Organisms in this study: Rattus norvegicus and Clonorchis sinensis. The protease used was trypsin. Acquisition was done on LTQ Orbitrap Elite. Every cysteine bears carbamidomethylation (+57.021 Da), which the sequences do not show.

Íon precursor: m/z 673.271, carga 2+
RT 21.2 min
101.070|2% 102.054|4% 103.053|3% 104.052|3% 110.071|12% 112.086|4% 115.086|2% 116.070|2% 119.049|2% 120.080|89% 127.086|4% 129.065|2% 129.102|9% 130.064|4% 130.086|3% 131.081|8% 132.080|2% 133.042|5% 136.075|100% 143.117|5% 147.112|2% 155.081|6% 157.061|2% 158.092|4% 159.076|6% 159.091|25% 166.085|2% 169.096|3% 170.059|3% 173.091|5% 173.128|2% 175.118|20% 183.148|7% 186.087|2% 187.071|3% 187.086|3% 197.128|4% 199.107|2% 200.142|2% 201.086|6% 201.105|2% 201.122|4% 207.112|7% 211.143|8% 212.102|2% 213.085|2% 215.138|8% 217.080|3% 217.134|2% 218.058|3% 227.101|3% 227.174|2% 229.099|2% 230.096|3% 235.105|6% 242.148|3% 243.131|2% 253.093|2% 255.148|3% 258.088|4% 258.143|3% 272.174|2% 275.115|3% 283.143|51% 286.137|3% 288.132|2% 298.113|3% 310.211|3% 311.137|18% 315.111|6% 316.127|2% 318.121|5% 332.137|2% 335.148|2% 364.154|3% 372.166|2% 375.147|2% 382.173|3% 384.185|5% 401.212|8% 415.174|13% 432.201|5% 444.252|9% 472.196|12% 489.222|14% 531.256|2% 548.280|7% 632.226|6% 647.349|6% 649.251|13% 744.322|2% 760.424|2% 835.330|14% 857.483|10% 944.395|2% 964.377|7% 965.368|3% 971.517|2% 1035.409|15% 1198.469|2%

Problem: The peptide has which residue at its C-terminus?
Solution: Residue: arginine (R).

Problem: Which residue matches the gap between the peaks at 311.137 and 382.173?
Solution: The spacing of 71.036 matches alanine (A), whose residue mass is 71.037.

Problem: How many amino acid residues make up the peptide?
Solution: 10 residues in total.

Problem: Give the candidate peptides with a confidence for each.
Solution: FYAEWCGPCR (99%)

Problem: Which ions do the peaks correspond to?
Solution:
y1 +R 175.118
y2 +C 335.148
y3 +P 432.201
y4 +G 489.222
y5 +C 649.251
y6 +W 835.330
y7 +E 964.377
y8 +A 1035.409
y9 +Y 1198.469
b2 +FY 311.137
b3 +A 382.173
y1-NH3 158.092
y2-NH3 318.121
y3-NH3 415.174
y4-NH3 472.196
y5-NH3 632.226
a2 283.143
internal GP-CO 127.086
internal GP 155.081
internal AE-CO 173.091
internal AE 201.086
internal YA-CO 207.112
internal CG 218.058
internal PC-CO 230.096
internal YA 235.105
internal PC 258.088
internal EW-CO 288.132
internal CGP 315.111
internal EW 316.127
imm. E 102.054
imm. R-NH3 112.086
imm. F 120.080
imm. C(cam) 133.042
imm. Y 136.075
imm. W 159.091

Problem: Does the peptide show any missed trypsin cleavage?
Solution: The peptide contains none.